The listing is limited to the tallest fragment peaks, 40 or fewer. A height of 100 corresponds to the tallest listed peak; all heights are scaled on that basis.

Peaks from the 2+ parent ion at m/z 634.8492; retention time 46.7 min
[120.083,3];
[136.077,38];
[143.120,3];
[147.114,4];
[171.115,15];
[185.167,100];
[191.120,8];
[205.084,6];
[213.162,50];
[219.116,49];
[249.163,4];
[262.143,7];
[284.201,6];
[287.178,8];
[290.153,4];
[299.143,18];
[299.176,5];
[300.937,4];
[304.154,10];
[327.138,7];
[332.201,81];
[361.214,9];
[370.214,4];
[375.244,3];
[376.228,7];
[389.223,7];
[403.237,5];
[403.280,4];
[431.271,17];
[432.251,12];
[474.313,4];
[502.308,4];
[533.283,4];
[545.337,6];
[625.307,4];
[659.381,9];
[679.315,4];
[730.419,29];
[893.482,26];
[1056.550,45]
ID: VIYYANLAVDK, 90%
Mods: none
Molecular formula: C60H93N13O17
Error: +2.1 ppm
Matched intensity: 63%
Organism: Leuconostoc gasicomitatum
Residues the ladder does not order: V1-I2
Peak annotations: a(2) = 185.167, b(2) = 213.162, y(9) = 1056.550, imm(Y) = 136.077, y(7) = 730.419, y(8) = 893.482, int YY-28 = 299.143, int AV = 171.115, y(4) = 432.251, y(6) = 659.381, y(3) = 361.214, int YY = 327.138, b(3) = 376.228, y(2) = 262.143, y(5) = 545.337, int LAV = 284.201, int ANL = 299.176, int ANLA = 370.214, y(1) = 147.114, int AV-28 = 143.120

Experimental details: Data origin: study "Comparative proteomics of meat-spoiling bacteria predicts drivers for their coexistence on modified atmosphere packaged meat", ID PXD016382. Conditions of this sample: material: bacterial cells; medium: meat simulation medium; time: exponential growth phase. The proteins underwent trypsin digestion. Run on Q Exactive HF-X, fragmented with HCD.